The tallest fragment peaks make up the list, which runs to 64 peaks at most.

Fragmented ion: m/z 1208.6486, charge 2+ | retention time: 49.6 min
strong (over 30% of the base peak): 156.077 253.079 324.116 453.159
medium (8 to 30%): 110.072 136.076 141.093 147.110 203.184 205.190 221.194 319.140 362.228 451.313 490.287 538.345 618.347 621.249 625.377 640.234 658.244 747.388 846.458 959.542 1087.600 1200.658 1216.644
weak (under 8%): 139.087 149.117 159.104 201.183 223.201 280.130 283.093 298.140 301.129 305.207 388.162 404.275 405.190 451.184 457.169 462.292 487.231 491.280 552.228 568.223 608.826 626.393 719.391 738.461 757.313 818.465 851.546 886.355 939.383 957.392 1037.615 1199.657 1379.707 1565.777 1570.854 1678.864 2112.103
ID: (itraq8)-GQQEVLQEYGELISSK(itraq8) [highly likely]
Mods: an iTRAQ 8-plex tag on the N-terminus and an iTRAQ 8-plex tag on K16
Calculated mass: 2415.3107 Da
Precursor mass error: -11.6 ppm
Intensity explained: 29%
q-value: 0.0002
Source protein: glutamate carboxypeptidase II (C7M84_003149, A0A423TNU3)
Position in protein: 612-627
Assigned peaks: 136.076: imm(Y), 362.228: b1, 451.313: y1, 462.292: a2, 490.287: b2, 538.345: y2, 618.347: b3, 625.377: y3, 719.391: a4, 738.461: y4, 747.388: b4, 818.465: a5, 846.458: b5, 851.546: y5, 959.542: b6, 1037.615: y7, 1087.600: b7, 1199.657: prec-H2O^2+, 1200.658: y8, 1216.644: b8, 1379.707: b9, 1565.777: b11, 1570.854: y11, 1678.864: b12

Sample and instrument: This sample is of Penaeus vannamei origin. Experimental condition: material: hepatopancreas; treatment: white spot syndrome virus infection; time: 12 h post infection. The proteins had been digested by trypsin. Acquisition was done on Q Exactive HF.